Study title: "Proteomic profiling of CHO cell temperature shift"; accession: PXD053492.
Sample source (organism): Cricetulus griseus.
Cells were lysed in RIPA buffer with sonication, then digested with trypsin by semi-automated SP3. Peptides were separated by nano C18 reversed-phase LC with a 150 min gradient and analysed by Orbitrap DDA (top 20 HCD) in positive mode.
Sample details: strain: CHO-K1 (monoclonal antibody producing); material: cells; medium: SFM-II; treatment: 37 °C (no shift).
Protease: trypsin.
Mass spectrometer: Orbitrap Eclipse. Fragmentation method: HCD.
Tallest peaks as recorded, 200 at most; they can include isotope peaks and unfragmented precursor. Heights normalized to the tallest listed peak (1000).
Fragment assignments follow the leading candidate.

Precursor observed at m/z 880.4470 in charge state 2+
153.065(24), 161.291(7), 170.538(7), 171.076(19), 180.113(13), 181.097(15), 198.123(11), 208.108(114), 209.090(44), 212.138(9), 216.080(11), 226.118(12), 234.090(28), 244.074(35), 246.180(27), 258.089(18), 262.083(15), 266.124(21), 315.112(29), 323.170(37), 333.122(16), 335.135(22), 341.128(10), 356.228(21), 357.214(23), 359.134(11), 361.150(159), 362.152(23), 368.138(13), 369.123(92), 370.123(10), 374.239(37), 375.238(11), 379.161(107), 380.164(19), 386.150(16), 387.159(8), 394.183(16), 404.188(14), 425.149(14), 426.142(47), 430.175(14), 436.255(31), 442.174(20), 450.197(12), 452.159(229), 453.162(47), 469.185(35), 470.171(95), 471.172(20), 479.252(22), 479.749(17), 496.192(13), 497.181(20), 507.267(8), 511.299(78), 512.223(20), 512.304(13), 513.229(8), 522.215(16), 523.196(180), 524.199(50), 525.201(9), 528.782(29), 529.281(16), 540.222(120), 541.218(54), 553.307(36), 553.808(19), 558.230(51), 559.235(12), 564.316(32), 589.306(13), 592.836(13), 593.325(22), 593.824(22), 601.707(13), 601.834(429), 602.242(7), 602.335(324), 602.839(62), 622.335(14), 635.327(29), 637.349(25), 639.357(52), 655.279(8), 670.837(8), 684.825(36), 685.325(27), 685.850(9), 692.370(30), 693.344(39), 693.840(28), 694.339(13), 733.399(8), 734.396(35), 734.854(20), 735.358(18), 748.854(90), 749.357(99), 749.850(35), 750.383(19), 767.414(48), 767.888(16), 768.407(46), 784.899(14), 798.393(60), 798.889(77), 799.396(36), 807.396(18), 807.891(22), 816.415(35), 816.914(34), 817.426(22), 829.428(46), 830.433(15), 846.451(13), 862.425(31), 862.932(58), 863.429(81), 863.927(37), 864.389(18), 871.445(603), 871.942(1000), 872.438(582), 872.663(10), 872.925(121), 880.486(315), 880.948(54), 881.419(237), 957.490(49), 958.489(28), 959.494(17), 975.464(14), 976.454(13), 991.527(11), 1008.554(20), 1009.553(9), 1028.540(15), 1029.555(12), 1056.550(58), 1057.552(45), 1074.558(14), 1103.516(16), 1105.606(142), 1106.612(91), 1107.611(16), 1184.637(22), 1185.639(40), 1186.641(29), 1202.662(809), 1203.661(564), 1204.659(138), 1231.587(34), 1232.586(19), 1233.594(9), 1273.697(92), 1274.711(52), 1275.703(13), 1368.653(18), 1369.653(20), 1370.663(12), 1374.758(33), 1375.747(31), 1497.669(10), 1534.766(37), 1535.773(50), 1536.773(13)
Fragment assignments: 246.180 = y2 +VK | 374.239 = y3 +Q | 511.299 = y4 +H | 639.357 = y5 +Q | 767.414 = y6 +Q | 1008.554 = y8 +QL | 1105.606 = y9 +P | 553.307 = y9(2+) | 1202.662 = y10 +P | 601.834 = y10(2+) | 1273.697 = y11 +A | 637.349 = y11(2+) | 1374.758 = y12 +T | 1534.766 = y13 +C(cam) | 767.888 = y13(2+) | 816.415 = y14(2+) +P | 226.118 = b2 +QP | 386.150 = b3 +C(cam) | 558.230 = b5 +TA | 655.279 = b6 +P | 807.396 = b14(2+) | 356.228 = y3-H2O | 357.214 = y3-NH3 | 622.335 = y5-NH3 | 750.383 = y6-NH3 | 991.527 = y8-NH3 | 1185.639 = y10-NH3 | 593.325 = y10-NH3(2+) | 208.108 = b2-H2O | 209.090 = b2-NH3 | 368.138 = b3-H2O | 369.123 = b3-NH3 | 469.185 = b4-H2O | 470.171 = b4-NH3 | 540.222 = b5-H2O | 975.464 = b9-H2O | 976.454 = b9-NH3 | 1103.516 = b10-H2O | 1231.587 = b11-H2O | 1368.653 = b12-H2O | 684.825 = b12-H2O(2+) | 1497.669 = b13-NH3 | 748.854 = b13-H2O(2+) | 749.357 = b13-NH3(2+) | 798.393 = b14-H2O(2+) | 798.889 = b14-NH3(2+) | 198.123 = a2 | 871.445 = parent-H2O(2+) | 871.942 = parent-NH3(2+) | 234.090 = C(cam)T-CO internal | 244.074 = C(cam)T-H2O internal | 258.089 = PC(cam) internal | 262.083 = C(cam)T internal | 266.124 = QH internal | 315.112 = C(cam)TA-H2O internal | 323.170 = PPQ internal | 333.122 = C(cam)TA internal | 341.128 = PC(cam)T-H2O internal | 359.134 = PC(cam)T internal | 394.183 = QQH internal | 430.175 = PC(cam)TA internal | 436.255 = PPQL internal | 507.267 = LQQH internal | 564.316 = PPQLQ internal | 692.370 = PPQLQQ internal | 370.123 = b3-NH3+i | 471.172 = b4-NH3+i | 512.304 = y4+i | 553.808 = y9(2+)+i | 559.235 = b5+i | 593.824 = y10-NH3(2+)+i | 602.335 = y10(2+)+i | 602.839 = y10(2+)+2i | 685.325 = b12-H2O(2+)+i | 799.396 = b14-NH3(2+)+i | 807.891 = b14(2+)+i | 816.914 = y14(2+)+i | 872.438 = parent-NH3(2+)+i | 1009.553 = y8+i | 1106.612 = y9+i | 1107.611 = y9+2i | 1186.641 = y10-NH3+i | 1203.661 = y10+i | 1204.659 = y10+2i | 1232.586 = b11-H2O+i | 1233.594 = b11-H2O+2i | 1274.711 = y11+i | 1369.653 = b12-H2O+i | 1370.663 = b12-H2O+2i | 1535.773 = y13+i | 1536.773 = y13+2i
Potential peptides:
  QPC(cam)TAPPQLQQHQVK - near certain, 99%
Mods: carbamidomethylation on C3
Molecular formula: C75H122N24O23S
Backbone bonds with an ion: 13 of 14
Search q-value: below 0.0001
Observed mass: 1758.879 Da
Order not shown by the fragments: Q8-L9